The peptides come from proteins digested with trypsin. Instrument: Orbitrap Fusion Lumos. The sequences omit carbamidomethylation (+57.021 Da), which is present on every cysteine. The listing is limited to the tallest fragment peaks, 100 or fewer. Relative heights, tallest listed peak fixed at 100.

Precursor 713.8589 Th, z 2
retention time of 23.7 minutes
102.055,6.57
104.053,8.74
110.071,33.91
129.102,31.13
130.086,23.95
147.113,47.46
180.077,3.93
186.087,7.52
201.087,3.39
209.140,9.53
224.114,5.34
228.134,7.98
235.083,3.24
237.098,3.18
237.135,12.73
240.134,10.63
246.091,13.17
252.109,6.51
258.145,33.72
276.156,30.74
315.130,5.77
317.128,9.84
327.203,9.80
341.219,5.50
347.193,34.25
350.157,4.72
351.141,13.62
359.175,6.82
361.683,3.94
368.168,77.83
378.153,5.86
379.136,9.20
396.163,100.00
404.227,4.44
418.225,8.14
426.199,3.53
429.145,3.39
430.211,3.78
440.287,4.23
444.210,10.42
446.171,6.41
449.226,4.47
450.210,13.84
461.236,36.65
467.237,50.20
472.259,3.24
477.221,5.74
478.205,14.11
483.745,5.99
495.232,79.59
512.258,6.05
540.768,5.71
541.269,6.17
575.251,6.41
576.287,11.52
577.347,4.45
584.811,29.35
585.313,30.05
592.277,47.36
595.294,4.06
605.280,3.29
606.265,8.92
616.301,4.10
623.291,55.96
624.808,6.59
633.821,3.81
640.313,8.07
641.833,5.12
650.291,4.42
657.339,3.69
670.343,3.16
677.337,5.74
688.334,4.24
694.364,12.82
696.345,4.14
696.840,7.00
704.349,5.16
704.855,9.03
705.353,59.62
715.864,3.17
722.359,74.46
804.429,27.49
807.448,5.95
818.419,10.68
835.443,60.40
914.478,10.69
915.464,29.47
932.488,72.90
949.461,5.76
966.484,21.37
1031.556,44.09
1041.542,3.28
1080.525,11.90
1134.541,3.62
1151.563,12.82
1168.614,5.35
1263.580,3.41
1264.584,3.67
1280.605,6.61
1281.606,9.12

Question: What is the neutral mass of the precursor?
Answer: That works out to 1425.703 Da: (m/z − 1.00728) × 2.

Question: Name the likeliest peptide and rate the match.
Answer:
1) SGNHVQVIMNAEK | 99%

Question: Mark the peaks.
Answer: 396.163 b4; 495.232 b5; 368.168 a4; 722.359 b7; 932.488 y8; 835.443 b8; 623.291 b6; 467.237 a5; 147.113 y1; 592.277 y5; 1031.556 y9; 461.236 y4; 347.193 y3; 110.071 imm(H); 258.145 y2-H2O; 129.102 y1-H2O; 276.156 y2; 585.313 y10 2+ 13C; 915.464 y8-NH3; 584.811 y10 2+; 804.429 y7; 130.086 y1-NH3; 966.484 b9; 478.205 b5-NH3; 246.091 internal MN; 694.364 a7; 1151.563 b11; 237.135 internal HV; 1080.525 b10; 576.287 b11 2+; 914.478 y8-H2O; 818.419 b8-NH3; 444.210 y4-NH3; 317.128 internal MNA; 327.203 internal VQV; 209.140 internal HV-CO; 379.136 b4-NH3; 1281.606 b12 13C; 704.855 p-H2O 2+; 606.265 b6-NH3; 104.053 imm(M); 418.225 b8 2+; 228.134 internal VQ; 186.087 internal NA; 359.175 internal IMN; 1280.605 b12; 102.055 imm(E); 252.109 internal NH; 575.251 y5-NH3; 446.171 internal MNAE; 541.269 b10 2+ 13C; 483.745 b9 2+; 807.448 a8; 378.153 b4-H2O; 315.130 internal NAE; 949.461 b9-NH3; 477.221 b5-H2O; 540.768 b10 2+; 341.219 internal QVI; 1168.614 y10; 224.114 internal NH-CO; 704.349 b7-H2O; 641.833 y11 2+; 688.334 y6-NH3; 440.287 internal VQVI; 595.294 a6; 361.683 b7 2+; 430.211 internal IMNA; 1264.584 b12-NH3 13C; 1134.541 b11-NH3; 1263.580 b12-NH3; 201.087 internal AE; 605.280 b6-H2O; 472.259 internal QVIM; 670.343 y12 2+

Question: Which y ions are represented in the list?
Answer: y1, y2, y3, y4, y5, y7, y8, y9, y10, y11 and y12.

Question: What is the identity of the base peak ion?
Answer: The signal at m/z 396.163 corresponds to b4, namely the first 4 residues (SGNH), charge 1+.